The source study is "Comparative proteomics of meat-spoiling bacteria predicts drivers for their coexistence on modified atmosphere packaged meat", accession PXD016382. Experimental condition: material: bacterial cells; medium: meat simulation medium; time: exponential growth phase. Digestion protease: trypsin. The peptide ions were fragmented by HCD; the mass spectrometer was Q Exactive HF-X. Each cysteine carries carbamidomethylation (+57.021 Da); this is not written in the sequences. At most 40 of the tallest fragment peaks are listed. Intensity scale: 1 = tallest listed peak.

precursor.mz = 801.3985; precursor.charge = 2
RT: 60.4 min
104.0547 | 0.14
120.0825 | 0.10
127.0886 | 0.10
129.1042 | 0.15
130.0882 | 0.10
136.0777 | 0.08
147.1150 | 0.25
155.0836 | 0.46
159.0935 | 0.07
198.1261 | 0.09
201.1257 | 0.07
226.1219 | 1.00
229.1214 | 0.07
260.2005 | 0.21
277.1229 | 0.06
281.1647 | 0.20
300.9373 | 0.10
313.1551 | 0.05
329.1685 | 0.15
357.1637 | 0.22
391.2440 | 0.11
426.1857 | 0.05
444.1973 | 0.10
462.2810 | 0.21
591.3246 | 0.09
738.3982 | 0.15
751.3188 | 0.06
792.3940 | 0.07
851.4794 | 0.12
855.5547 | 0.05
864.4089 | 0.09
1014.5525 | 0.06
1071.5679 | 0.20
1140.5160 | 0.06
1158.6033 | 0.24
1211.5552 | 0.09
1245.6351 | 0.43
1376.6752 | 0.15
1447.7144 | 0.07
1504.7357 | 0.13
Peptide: PGAMSSGYLFEAMLK
Match probability: 0.99
Modifications: none
Theoretical neutral mass: 1600.7629 Da
Share of listed intensity explained: 90%
Bond coverage: 14 of 14
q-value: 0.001
Protein: phosphoenolpyruvate--glycerone phosphotransferase (dhaL, A0A2R8A430)
Residues: 174-188
Cleavage: one end was not made by the enzyme
Stretches of unproven order: none
Marked peaks:
147.1150: y1
260.2005: y2
391.2440: y3
462.2810: y4
591.3246: y5
738.3982: y6
851.4794: y7
1014.5525: y8
1071.5679: y9
1158.6033: y10
1245.6351: y11
1376.6752: y12
1447.7144: y13
1504.7357: y14
155.0836: b2
226.1219: b3
357.1637: b4
444.1973: b5
751.3188: b8
864.4089: b9
1140.5160: b11
1211.5552: b12
129.1042: y1-H2O
130.0882: y1-NH3
426.1857: b5-H2O
127.0886: a2
198.1261: a3
329.1685: a4
792.3940: prec-H2O^2
277.1229: int(FE)
104.0547: immonium M
120.0825: immonium F
136.0777: immonium Y